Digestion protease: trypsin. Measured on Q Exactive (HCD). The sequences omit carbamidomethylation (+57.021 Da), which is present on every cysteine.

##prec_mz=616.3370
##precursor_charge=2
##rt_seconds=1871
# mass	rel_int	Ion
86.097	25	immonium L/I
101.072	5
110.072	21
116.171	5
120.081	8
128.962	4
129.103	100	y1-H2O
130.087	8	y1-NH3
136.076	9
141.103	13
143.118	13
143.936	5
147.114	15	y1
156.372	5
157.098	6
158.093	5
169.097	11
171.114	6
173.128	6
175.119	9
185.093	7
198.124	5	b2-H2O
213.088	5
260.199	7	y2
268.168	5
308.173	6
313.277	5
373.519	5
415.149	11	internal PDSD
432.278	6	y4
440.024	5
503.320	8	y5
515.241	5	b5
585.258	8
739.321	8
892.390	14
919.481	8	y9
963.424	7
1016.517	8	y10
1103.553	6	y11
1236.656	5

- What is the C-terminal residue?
  Lysine (K)

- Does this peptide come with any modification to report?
  No.

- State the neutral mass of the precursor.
  1230.659 Da, the result of (m/z minus 1.00728) times 2.

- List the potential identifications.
  KSPDSDVAATLK
Assignment confidence: 90%
Next best: none in contention